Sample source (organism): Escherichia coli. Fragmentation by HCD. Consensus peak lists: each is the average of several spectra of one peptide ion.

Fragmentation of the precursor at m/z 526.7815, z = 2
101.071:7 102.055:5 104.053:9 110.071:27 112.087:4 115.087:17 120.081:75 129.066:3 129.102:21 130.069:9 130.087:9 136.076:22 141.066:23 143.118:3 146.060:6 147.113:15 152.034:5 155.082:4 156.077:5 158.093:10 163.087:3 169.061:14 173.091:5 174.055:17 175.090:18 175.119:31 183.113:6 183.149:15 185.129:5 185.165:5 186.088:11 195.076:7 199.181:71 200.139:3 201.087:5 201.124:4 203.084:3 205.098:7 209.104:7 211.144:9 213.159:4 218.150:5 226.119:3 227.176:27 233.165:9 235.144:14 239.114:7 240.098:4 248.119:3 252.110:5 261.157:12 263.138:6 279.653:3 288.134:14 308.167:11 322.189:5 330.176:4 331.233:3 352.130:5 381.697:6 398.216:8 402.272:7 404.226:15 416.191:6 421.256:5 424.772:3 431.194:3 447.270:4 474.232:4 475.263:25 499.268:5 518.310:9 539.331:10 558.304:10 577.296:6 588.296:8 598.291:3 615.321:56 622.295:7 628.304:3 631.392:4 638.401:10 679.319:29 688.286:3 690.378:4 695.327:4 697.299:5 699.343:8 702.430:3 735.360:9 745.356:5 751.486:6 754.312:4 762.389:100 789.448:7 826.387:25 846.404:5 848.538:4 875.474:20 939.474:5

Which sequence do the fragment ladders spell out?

For the precursor at m/z 526.7815 in charge state 2+, the neutral mass is 1051.548 Da.

y series, read from the C-terminus, beginning at water plus a proton (19.018):
y1 175.119: +156.101 = R
y? 404.226: +229.107 = perhaps Q + T (order unknown)
y? 475.263: +71.037 = A
y? 622.295: +147.032 = M(+15.99)
y? 679.319: +57.024 = G
y? 826.387: +147.068 = F
y? 939.474: +113.087 = L/I
How far from the last y ion to MH+? 113.08 = L/I

The steps fix LLFGM(+15.99)A<229.107>R, where a mass stands for residues that they leave open. L stands for leucine or isoleucine, which have the same mass.

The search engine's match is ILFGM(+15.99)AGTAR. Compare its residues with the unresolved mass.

229.107: GTA, 229.106 by calculation
The peptide's calculated mass is 1051.548 Da.

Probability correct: 99%
Peak annotations:
104.05 → imm M
112.09 → imm R-NH3
120.08 → imm F
158.09 → y1-NH3
175.12 → y1
199.18 → a2
227.18 → b2
330.18 → y3-NH3
352.13 → int FGM(+15.99)
404.23 → y4
475.26 → y5
558.30 → y6-CH4SO
615.32 → y7-CH4SO
622.30 → y6
679.32 → y7
762.39 → y8-CH4SO
826.39 → y8
875.47 → y9-CH4SO
939.47 → y9